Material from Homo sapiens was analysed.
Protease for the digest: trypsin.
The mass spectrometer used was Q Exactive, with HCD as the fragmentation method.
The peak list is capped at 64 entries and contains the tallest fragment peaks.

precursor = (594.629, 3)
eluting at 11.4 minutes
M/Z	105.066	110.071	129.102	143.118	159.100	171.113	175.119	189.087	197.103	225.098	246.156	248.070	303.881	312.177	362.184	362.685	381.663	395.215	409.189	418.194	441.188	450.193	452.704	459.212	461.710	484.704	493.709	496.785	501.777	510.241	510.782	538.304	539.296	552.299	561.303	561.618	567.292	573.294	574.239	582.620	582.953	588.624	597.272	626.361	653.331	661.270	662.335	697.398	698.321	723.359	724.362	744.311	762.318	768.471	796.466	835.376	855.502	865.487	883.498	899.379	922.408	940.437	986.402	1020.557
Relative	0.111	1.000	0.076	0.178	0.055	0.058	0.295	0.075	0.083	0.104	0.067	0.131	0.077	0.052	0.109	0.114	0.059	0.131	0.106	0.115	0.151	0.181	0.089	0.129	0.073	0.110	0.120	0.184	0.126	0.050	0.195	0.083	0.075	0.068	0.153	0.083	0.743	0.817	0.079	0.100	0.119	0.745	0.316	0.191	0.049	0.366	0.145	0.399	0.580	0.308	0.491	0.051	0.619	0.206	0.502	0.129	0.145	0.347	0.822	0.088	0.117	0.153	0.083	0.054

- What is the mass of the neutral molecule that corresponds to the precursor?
  With 1.00728 as the proton mass, (m/z − 1.00728) × 3 = 1780.865 Da.

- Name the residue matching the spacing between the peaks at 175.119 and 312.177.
  The gap comes to 137.058. The residue that fits is histidine (H), residue mass 137.059.

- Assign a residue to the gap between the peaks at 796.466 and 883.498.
  That is a gap of 87.032, so it matches serine (S) (residue mass 87.032).

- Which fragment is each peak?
  175.119 is y1, 312.177 is y2, 459.212 is y3, 574.239 is y4, 661.270 is y5, 762.318 is y6, 381.663 is y6²⁺, 899.379 is y7, 450.193 is y7²⁺, 986.402 is y8, 493.709 is y8²⁺, 171.113 is b2, 626.361 is b6, 697.398 is b7, 796.466 is b8, 883.498 is b9, 1020.557 is b10, 510.782 is b10²⁺, 561.303 is b11²⁺, 662.335 is b13²⁺, 395.215 is y3-CH4SO, 510.241 is y4-CH4SO, 597.272 is y5-CH4SO, 698.321 is y6-CH4SO, 744.311 is y6-H2O, 835.376 is y7-CH4SO, 418.194 is y7-CH4SO²⁺, 441.188 is y7-H2O²⁺, 922.408 is y8-CH4SO, 461.710 is y8-CH4SO²⁺, 484.704 is y8-H2O²⁺, 865.487 is b9-H2O, 501.777 is b10-H2O²⁺, 552.299 is b11-H2O²⁺, 653.331 is b13-H2O²⁺, 143.118 is a2, 768.471 is a8, 855.502 is a9, 573.294 is precursor-CH4SO³⁺, 588.624 is precursor-H2O³⁺, 189.087 is internal TS, 197.103 is internal SH-CO, 225.098 is internal SH, 110.071 is imm H

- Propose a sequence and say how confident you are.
  AVGRLEAVSHTSDM(+15.99)HR
How sure: secure

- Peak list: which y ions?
  y1, y2, y3, y4, y5, y6, y7 and y8.